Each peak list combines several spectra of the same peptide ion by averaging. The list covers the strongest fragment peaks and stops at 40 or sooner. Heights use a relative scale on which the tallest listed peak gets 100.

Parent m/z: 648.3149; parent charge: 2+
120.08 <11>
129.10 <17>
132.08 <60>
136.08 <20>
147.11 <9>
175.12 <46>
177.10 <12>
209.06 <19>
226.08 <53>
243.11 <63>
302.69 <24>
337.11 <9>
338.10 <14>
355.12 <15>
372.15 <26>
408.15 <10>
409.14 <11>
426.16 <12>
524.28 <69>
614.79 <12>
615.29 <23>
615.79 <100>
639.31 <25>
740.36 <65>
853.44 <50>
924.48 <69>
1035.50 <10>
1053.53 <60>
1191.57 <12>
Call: NQEALTDYSVR
Confidence: 0.99
Other possibilities: none
PTMs: none; Elemental formula: C54H86N16O21; Theoretical neutral mass: 1294.6153 Da; Cleavages seen: 7 of 10
Peaks accounted for:
imm. Y	136.08
y1	175.12
b2-NH3	226.08
b2	243.11
b3-NH3	355.12
b3	372.15
b4-NH3	426.16
y4	524.28
y5	639.31
y6	740.36
y7	853.44
y8	924.48
y9-H2O	1035.50
y9	1053.53

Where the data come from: The sample under study is from Escherichia coli. The data were collected using HCD fragmentation.